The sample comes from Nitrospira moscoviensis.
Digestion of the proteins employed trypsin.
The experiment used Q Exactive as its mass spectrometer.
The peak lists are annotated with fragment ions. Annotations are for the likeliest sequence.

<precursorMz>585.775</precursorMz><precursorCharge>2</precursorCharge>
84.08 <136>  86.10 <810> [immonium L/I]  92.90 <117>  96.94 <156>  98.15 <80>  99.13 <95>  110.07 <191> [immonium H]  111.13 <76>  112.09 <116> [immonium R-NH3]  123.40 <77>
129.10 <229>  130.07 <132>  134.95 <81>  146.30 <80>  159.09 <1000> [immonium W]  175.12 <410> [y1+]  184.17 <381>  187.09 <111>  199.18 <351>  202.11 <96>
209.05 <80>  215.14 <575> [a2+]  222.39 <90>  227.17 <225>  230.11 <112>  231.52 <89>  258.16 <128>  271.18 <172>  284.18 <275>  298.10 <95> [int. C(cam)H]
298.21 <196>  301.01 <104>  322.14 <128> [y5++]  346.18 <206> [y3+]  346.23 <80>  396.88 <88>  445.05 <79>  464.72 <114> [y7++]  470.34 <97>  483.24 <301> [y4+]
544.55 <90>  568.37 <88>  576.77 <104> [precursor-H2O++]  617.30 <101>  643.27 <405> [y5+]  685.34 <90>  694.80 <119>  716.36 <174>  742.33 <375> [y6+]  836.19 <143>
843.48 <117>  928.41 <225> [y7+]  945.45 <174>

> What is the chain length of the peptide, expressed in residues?
Length: 9 residues.

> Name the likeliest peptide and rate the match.
ELWVC(cam)HGNR (prob. 99%)

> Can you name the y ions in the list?
y1, y3, y4, y5, y6 and y7.

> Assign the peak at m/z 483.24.
m/z 483.24 represents y4+, namely the last 4 residues (HGNR), charge 1+.